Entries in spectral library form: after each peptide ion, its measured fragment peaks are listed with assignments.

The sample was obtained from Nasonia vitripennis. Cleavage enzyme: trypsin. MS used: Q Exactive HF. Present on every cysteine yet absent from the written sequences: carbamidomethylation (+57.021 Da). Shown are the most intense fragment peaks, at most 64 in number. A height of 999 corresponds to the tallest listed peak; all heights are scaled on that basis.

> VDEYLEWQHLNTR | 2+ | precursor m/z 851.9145
120.081 | 579
129.102 | 784
130.086 | 159
136.075 | 650 <immonium Y>
147.113 | 270
159.091 | 163 <immonium W>
169.097 | 74
169.134 | 193
175.119 | 328 <y1>
187.107 | 78 <a2>
189.086 | 176
197.128 | 162
212.103 | 90
215.102 | 332 <b2>
217.081 | 161 <int. DE-28>
244.165 | 176
245.076 | 87 <int. DE>
248.160 | 151
249.160 | 80
272.170 | 209
276.165 | 84 <y2>
283.140 | 74
300.119 | 144
318.129 | 90
344.145 | 570 <b3>
390.207 | 312 <y3>
408.140 | 282 <int. DEY>
479.214 | 75 <a4>
503.291 | 335 <y4>
507.208 | 235 <b4>
521.221 | 148 <int. DEYL>
587.353 | 87
598.808 | 163 <y9(2+)>
640.355 | 648 <y5>
641.347 | 159
680.340 | 160 <y10(2+)>
735.856 | 84 <y11-18(2+)>
744.860 | 146 <y11(2+)>
745.366 | 215 <y11(2+) 13C>
749.333 | 84 <b6>
768.412 | 664 <y6>
769.406 | 218
802.375 | 153 <y12(2+)>
843.410 | 177 <parent-17(2+)>
845.403 | 86
867.377 | 87
875.390 | 201
886.342 | 86
904.351 | 188
954.491 | 909 <y7>
976.473 | 87
1024.502 | 425
1029.506 | 163
1033.514 | 158
1066.507 | 86 <y8-17>
1076.482 | 220
1083.533 | 999 <y8>
1124.417 | 166
1152.580 | 161
1174.552 | 158
1196.617 | 449 <y9>
1200.535 | 138 <b9>
1359.667 | 200 <y10>
1391.650 | 89
ID confidence: 99%

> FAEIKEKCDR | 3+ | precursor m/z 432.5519
98.984 | 223
102.055 | 18 <immonium E>
110.071 | 126
120.081 | 999 <immonium F>
121.611 | 17
129.102 | 510
130.086 | 72
136.075 | 99
138.369 | 15
147.113 | 101
173.092 | 47 <int. AE-28>
175.119 | 151 <y1>
187.108 | 17
187.144 | 23
189.086 | 14
191.117 | 260 <a2>
199.180 | 27
200.139 | 44
201.087 | 68 <int. AE>
208.953 | 87
210.950 | 109
215.139 | 51
215.542 | 17
218.149 | 17
219.113 | 83 <b2>
240.134 | 19
242.186 | 42 <int. IK>
244.164 | 18
302.462 | 24
310.156 | 15
320.919 | 19
322.917 | 19
341.216 | 18
344.976 | 20
345.975 | 58
362.027 | 54
389.684 | 14
401.215 | 23
409.698 | 22 <y6-17(2+)>
411.230 | 17
415.035 | 55
416.037 | 63
418.210 | 121 <y6(2+)>
423.213 | 58
424.211 | 15
450.175 | 56 <y3>
452.226 | 22
465.738 | 15
474.749 | 147 <y7(2+)>
515.306 | 83
530.264 | 223 <y8-18(2+)>
539.272 | 157 <y8(2+)>
546.253 | 15
547.264 | 20
574.789 | 363 <y9(2+)>
578.272 | 93 <y4>
590.353 | 18
614.325 | 25
635.298 | 24
707.310 | 150 <y5>
708.324 | 74
727.402 | 17
766.347 | 15
835.408 | 90 <y6>
ID confidence: 99%